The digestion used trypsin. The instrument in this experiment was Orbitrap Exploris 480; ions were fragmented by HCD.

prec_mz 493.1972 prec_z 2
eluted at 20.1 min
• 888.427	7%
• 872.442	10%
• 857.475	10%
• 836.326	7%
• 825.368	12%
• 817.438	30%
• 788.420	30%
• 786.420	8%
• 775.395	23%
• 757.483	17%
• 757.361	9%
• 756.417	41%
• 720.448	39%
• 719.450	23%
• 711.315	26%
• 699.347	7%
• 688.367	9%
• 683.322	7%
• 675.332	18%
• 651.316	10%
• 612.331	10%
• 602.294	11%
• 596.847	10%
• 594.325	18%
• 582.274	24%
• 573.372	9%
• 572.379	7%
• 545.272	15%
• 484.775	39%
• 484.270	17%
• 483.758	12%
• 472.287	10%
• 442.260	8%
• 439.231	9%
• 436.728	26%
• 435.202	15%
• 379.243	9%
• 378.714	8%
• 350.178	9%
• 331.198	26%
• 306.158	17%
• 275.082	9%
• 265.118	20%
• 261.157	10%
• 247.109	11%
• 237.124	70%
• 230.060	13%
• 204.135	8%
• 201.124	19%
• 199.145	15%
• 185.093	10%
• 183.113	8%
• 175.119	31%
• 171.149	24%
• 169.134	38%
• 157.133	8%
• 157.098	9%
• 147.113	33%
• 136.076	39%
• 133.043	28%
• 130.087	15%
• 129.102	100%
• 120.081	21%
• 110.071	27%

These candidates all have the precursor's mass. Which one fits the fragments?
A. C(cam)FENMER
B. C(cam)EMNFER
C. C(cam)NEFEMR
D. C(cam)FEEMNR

The answer is C(cam)NEFEMR, option C. Matched ions (b and y): 3 for A, 2 for B, 7 for C and 2 for D.

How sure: high, 99%
Fragment assignments:
| m/z | ion |
|---|---|
| 175.119 | y1 |
| 306.158 | y2 |
| 435.202 | y3 |
| 582.274 | y4 |
| 711.315 | y5 |
| 825.368 | y6 |
| 275.082 | b2 |
| 133.043 | a1 |
| 120.081 | imm(F) |